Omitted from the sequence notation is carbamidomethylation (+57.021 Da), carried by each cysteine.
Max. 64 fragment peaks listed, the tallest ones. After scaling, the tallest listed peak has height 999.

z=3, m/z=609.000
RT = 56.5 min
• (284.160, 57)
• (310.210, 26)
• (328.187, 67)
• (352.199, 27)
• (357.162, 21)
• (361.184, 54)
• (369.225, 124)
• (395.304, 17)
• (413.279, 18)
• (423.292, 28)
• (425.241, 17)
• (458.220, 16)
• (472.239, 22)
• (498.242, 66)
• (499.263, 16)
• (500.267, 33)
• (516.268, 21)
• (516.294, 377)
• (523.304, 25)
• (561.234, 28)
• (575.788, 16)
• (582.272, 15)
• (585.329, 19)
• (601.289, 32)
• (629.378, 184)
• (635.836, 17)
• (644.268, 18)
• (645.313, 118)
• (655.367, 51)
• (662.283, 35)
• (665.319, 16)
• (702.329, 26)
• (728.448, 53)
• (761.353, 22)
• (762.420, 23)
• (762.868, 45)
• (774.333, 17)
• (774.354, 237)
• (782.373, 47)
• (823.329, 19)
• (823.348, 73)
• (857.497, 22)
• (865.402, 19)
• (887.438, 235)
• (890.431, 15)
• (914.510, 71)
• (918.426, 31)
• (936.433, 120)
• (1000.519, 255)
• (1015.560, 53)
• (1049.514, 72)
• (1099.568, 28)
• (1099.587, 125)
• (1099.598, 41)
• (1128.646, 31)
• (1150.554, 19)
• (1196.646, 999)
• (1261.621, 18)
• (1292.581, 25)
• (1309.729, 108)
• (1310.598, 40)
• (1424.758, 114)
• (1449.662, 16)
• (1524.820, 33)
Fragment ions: y_10+ 1196.65 | y_8+ 1000.52 | y_6+ 774.35 | y_7+ 887.44 | y_9+ 1099.59 | y_5+ 645.31 | y_12+ 1424.76 | y_11+ 1309.73 | int(LVD) 328.19 | y_4+ 498.24 | b_3-H2O+ 284.16 | y_3+ 361.18 | y_11++ 655.37 | y_13++ 762.42 | b_5+ 516.27 | int(VDIP) 425.24
ID: STLVDIPVLLEFHGER (firm)
Chemical formula: C83H133N21O25 | Matched intensity: 55% | Backbone bonds with an ion: 11 of 15 | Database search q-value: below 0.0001 | From protein: PorT family protein (D1632_08980, A0A3M7LCG6) | Organism: Chryseobacterium nematophagum | Observed mass: 1823.978 Da

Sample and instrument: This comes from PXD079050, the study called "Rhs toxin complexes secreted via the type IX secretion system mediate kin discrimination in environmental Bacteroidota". The biological material was derived from Chryseobacterium nematophagum. Conditions of this sample: material: culture supernatant (secreted proteins); time: overnight culture; extract: TCA precipitation. The enzyme used for digestion was trypsin. Instrument used: timsTOF HT.